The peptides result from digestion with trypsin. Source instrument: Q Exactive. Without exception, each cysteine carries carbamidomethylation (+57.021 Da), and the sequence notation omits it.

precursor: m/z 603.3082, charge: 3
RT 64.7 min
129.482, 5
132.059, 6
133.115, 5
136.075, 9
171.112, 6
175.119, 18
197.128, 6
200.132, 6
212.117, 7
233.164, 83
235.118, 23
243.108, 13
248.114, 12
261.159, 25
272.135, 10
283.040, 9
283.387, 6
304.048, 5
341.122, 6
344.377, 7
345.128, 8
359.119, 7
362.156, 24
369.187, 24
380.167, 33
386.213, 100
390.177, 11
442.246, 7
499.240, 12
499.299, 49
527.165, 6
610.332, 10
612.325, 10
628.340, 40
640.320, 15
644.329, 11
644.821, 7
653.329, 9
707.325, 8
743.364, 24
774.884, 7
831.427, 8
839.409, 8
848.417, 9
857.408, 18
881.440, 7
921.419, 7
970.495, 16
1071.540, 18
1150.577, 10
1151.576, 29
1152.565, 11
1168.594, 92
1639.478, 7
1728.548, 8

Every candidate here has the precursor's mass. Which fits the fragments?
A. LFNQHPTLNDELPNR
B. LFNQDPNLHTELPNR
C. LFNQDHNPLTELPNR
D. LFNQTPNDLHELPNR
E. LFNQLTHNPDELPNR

Choice A, LFNQHPTLNDELPNR. b and y ion matches: 13 for A, 6 for B, 6 for C, 6 for D and 7 for E.

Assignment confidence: 0.99
Explained peaks:
m/z 175.119: y1
m/z 386.213: y3
m/z 499.299: y4
m/z 628.340: y5
m/z 743.364: y6
m/z 857.408: y7
m/z 970.495: y8
m/z 1071.540: y9
m/z 1168.594: y10
m/z 653.329: y11++
m/z 261.159: b2
m/z 640.320: b5
m/z 369.187: b6++
m/z 272.135: y2-NH3
m/z 610.332: y5-H2O
m/z 1150.577: y10-H2O
m/z 1151.576: y10-NH3
m/z 644.329: y11-H2O++
m/z 644.821: y11-NH3++
m/z 233.164: a2
m/z 612.325: a5
m/z 235.118: internal HP
m/z 243.108: internal NQ
m/z 359.119: internal NDE
m/z 380.167: internal NQH
m/z 390.177: internal FNQ